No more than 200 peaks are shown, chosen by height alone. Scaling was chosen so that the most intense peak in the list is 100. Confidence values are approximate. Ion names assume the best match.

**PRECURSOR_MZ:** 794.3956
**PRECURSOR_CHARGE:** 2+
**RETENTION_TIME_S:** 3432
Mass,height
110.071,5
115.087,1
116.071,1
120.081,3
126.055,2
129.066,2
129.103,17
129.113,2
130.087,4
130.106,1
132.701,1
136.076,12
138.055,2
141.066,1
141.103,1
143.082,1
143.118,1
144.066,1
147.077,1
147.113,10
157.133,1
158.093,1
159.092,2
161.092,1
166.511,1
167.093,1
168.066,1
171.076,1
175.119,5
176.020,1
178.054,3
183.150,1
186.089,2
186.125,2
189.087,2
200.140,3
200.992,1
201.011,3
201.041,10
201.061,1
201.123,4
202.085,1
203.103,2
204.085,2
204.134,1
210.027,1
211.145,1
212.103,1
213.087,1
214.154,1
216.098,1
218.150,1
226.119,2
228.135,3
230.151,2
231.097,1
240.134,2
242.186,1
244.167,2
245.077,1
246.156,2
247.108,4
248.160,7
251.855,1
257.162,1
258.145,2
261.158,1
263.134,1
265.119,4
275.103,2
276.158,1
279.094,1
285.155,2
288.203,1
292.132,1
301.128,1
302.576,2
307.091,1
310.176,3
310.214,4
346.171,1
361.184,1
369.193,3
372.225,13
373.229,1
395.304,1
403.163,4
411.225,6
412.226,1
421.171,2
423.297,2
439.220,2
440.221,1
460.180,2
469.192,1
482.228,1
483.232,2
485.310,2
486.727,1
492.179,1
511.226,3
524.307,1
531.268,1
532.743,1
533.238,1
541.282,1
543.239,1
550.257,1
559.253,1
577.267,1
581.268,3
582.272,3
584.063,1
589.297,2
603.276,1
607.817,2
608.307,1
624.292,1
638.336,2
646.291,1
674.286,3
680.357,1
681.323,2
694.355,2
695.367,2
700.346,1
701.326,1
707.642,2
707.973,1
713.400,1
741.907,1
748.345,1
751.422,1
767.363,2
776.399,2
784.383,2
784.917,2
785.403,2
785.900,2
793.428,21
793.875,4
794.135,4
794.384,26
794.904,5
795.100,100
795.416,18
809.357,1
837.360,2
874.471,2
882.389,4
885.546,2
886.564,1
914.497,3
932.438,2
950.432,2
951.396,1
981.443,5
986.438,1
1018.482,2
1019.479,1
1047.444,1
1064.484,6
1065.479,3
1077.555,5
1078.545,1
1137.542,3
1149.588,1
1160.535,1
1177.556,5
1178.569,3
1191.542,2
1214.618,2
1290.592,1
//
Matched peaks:
y1: 147.113
y2: 248.160
y3: 411.225
y4: 524.307
y6: 751.422
y7: 914.497
y8: 1077.555
y9: 1214.618
y9²⁺: 607.817
y11²⁺: 700.346
b2: 189.087
b5: 511.226
b6: 674.286
b7: 837.360
b8: 950.432
b9: 1064.484
b9²⁺: 532.743
b10: 1177.556
b10²⁺: 589.297
y1-H2O: 129.103
y1-NH3: 130.087
y2-H2O: 230.151
b2-H2O: 171.076
b8-H2O: 932.438
b9-NH3: 1047.444
b10-NH3: 1160.535
a2: 161.092
a5: 483.232
a6: 646.291
a7: 809.357
parent-H2O²⁺: 785.403
int. YYL: 440.221
imm(H): 110.071
imm(Y): 136.076
y1-H2O 13C: 130.106
y3 13C: 412.226
parent-H2O²⁺ 13C: 785.900
b9 13C: 1065.479
b10 13C: 1178.569
Best candidate: STGQHYYLNIYTK
Certainty: high
Modified residues: none
Formula: C73H106N18O22
Theoretical neutral mass: 1586.7729 Da
Error: +2.4 ppm
Bond coverage: 10 of 12
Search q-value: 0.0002
Organism: Tenebrio molitor
Observed mass: 1586.777 Da
Order not shown by the fragments: S1-T2, G3-Q4

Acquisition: Species sampled: Tenebrio molitor. Sample conditions: material: ovary; time: 1 days post-eclosion. Protease: trypsin. Note that the data were acquired on Q Exactive HF with HCD fragmentation.